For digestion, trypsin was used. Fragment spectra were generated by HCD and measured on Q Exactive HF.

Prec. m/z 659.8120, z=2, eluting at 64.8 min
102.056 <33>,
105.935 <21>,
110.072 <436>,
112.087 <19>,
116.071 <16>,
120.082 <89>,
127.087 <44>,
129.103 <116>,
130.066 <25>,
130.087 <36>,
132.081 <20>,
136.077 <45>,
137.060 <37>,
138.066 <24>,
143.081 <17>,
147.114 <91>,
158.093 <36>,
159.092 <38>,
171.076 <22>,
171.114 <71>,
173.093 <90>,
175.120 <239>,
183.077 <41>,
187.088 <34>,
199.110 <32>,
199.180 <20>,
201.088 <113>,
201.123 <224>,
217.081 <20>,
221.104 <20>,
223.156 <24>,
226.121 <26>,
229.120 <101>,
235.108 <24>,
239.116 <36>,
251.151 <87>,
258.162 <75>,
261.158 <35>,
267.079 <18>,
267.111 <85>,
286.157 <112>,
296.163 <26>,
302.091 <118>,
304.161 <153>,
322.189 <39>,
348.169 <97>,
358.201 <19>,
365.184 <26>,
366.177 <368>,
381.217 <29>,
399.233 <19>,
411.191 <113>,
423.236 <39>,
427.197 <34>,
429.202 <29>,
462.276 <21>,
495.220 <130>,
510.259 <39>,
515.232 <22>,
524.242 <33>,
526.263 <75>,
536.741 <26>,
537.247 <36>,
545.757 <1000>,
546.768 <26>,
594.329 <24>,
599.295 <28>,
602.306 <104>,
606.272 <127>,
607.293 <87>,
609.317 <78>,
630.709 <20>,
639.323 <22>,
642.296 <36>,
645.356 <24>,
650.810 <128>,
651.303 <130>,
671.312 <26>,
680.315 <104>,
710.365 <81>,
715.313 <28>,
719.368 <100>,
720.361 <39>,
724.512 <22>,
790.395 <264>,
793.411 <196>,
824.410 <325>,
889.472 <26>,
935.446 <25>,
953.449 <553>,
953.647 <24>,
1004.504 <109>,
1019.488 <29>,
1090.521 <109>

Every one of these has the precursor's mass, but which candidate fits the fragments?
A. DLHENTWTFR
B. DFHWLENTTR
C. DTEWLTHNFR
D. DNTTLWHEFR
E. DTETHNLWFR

Answer: A
For the b and y ions, the match counts are 13 for A, 2 for B, 4 for C, 3 for D and 4 for E.

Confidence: very high, 99%
Peak identities: 545.76 (y8^2), 953.45 (y7), 110.07 (immonium H), 366.18 (b3), 824.41 (y6), 175.12 (y1), 201.12 (a2), 495.22 (b4), 651.30 (parent-NH3^2), 650.81 (parent-H2O^2), 1090.52 (y8), 602.31 (y9^2), 229.12 (b2), 348.17 (b3-H2O), 120.08 (immonium F), 251.15 (internal LH), 267.11 (internal HE), 710.37 (y5), 609.32 (y4), 423.24 (y3), 322.19 (y2), 159.09 (immonium W), 537.25 (y8-NH3^2), 239.12 (internal HE-CO), 158.09 (y1-NH3), 102.06 (immonium E), 935.45 (y7-H2O), 223.16 (internal LH-CO), 112.09 (immonium R-NH3)